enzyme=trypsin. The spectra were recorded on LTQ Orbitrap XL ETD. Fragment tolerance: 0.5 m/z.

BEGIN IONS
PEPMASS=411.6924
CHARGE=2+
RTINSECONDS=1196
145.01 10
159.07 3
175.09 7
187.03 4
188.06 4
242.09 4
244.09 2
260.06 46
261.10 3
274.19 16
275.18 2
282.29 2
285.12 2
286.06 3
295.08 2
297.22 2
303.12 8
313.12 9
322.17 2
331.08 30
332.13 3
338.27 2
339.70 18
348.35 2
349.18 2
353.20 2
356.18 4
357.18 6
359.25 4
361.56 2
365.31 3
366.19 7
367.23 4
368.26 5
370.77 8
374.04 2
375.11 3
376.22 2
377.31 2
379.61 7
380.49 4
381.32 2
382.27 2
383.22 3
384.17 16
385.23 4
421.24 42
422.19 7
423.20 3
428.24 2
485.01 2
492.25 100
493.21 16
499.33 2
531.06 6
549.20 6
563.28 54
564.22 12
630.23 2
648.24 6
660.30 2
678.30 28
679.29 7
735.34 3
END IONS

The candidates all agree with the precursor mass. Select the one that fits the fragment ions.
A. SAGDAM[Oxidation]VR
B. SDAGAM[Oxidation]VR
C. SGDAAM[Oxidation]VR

The answer is C.

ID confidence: almost certain
Fragment matches:
| m/z | ion |
|---|---|
| 175.09 | y1 |
| 274.19 | y2 |
| 421.24 | y3 |
| 492.25 | y4 |
| 563.28 | y5 |
| 678.30 | y6 |
| 339.70 | y6^2 |
| 735.34 | y7 |
| 145.01 | b2 |
| 260.06 | b3 |
| 331.08 | b4 |
| 549.20 | b6 |
| 648.24 | b7 |
| 660.30 | y6-H2O |
| 242.09 | b3-H2O |
| 313.12 | b4-H2O |
| 384.17 | b5-H2O |
| 630.23 | b7-H2O |
| 303.12 | a4 |
| 385.23 | b5-H2O 13C |
| 422.19 | y3 13C |
| 493.21 | y4 13C |
| 564.22 | y5 13C |
| 679.29 | y6 13C |